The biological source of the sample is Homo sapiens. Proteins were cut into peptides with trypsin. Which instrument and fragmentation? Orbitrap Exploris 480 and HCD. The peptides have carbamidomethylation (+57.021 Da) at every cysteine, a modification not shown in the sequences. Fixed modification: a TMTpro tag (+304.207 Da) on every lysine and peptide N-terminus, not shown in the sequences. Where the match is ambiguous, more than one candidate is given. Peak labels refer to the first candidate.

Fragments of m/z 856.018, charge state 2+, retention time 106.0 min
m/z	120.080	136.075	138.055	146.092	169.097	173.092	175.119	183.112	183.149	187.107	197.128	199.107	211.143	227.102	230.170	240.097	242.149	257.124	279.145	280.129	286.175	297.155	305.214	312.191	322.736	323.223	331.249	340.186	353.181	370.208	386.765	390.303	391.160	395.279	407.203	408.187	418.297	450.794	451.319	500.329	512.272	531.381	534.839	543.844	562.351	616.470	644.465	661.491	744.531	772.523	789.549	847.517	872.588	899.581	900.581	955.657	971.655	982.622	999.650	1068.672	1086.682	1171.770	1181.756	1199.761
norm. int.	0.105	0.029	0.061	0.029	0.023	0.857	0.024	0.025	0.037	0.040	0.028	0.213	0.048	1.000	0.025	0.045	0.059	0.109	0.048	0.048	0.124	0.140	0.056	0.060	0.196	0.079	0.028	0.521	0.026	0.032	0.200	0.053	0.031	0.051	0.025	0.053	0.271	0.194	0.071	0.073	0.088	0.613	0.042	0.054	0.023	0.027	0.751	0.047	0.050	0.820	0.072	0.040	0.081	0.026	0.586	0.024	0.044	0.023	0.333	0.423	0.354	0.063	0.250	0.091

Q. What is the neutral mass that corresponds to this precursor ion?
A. M = (m/z − 1.00728) × 2 = 1710.021 Da.

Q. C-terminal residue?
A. Glycine, G.

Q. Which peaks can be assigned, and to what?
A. 173.092 [y2], 286.175 [y3], 512.272 [y5], 418.297 [b1], 531.381 [b2], 644.465 [b3], 772.523 [b4], 900.581 [b5], 999.650 [b6], 1086.682 [b7], 1199.761 [b8], 982.622 [b6-NH3], 1068.672 [b7-H2O], 1181.756 [b8-H2O], 390.303 [a1], 616.470 [a3], 744.531 [a4], 872.588 [a5], 971.655 [a6], 1171.770 [a8], 169.097 [internal VS-H2O], 183.149 [internal LP-CO], 187.107 [internal VS], 199.107 [internal PE-CO], 211.143 [internal LP], 227.102 [internal PE], 242.149 [internal LQ], 257.124 [internal QQ], 340.186 [internal LPE], 370.208 [internal LQQ], 305.214 [cleaved tag]

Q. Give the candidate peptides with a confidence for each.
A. LLLQQVSLPELPG (0.99)